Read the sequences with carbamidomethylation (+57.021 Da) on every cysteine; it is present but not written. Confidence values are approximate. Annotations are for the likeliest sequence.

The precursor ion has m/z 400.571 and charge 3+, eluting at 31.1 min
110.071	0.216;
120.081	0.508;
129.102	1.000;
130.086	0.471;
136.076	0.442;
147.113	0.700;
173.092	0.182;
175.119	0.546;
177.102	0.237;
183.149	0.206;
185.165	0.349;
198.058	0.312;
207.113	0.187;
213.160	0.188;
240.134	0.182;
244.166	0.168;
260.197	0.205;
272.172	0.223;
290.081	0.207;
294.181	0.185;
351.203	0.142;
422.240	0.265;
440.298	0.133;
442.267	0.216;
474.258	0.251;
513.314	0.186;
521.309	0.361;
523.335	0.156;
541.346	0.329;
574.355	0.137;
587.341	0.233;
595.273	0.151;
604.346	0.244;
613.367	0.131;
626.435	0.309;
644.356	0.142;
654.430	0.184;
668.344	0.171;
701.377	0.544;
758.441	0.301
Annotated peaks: y1-H2O (129.102) | y1-NH3 (130.086) | y1 (147.113) | a2 (173.092) | y4++ (244.166) | y2 (260.197) | b4 (442.267) | b5-H2O (521.309) | y5 (574.355) | y6-NH3 (644.356) | y7 (758.441)
Sequences that fit:
#1 AEKLPSSNLLK	very high, 99%
Elemental formula: C53H94N14O17 | Monoisotopic mass: 1198.6921 Da | Matched intensity: 34% | Backbone bonds with an ion: 5 of 10 | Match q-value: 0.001 | Protein's organism: Homo sapiens | Order not fixed by the main ion series: A1-L4, P5-S6, N8-L9

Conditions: Source organism: Homo sapiens. The enzyme used for digestion was trypsin. Data were collected with HCD fragmentation on Orbitrap Fusion Lumos.